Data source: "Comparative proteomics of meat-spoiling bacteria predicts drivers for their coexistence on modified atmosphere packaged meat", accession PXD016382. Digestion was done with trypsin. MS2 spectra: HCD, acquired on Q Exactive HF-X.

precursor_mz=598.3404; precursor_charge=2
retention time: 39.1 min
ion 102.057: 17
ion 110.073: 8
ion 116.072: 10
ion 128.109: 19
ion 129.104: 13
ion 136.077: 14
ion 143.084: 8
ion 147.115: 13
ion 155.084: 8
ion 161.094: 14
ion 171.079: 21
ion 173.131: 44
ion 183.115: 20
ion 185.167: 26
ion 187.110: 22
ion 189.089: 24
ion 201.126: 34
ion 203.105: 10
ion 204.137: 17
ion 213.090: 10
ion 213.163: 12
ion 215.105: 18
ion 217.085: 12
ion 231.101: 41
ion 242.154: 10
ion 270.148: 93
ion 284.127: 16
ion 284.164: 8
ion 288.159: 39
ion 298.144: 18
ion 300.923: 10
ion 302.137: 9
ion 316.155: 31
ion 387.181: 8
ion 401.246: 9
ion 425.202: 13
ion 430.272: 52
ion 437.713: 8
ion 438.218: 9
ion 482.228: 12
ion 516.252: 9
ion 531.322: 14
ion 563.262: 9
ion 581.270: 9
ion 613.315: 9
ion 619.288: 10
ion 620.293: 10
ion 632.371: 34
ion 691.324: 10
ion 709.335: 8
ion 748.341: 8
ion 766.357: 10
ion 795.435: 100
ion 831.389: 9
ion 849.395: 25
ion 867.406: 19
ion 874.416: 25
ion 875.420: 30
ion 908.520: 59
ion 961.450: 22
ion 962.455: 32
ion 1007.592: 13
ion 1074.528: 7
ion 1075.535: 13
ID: STVIYTTPSVK - firm
Modifications: none | Formula: C54H90N12O18 | Calculated mass: 1194.6496 Da | Backbone bonds with an ion: 7 of 10 | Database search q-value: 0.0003 | Observed mass: 1194.666 Da | Order not shown by the fragments: S1-T2, P8-V10
Fragment matches:
| m/z | ion |
|---|---|
| 129.10 | y(1)-H2O |
| 136.08 | imm. Y |
| 147.12 | y(1) |
| 161.09 | a(2) |
| 171.08 | b(2)-H2O |
| 189.09 | b(2) |
| 270.15 | b(3)-H2O |
| 284.16 | int. PSV |
| 288.16 | b(3) |
| 401.25 | b(4) |
| 430.27 | y(4) |
| 531.32 | y(5) |
| 632.37 | y(6) |
| 795.44 | y(7) |
| 908.52 | y(8) |
| 1007.59 | y(9) |
Likely co-fragmented peptide: VTDVATEISPSAHYDGK (3+), giving b(2) 201.13, y(2) 204.14, b(3) 316.16, y(4) 482.23, y(5) 619.29, y(8) 874.42, y(9) 961.45, y(10) 1074.53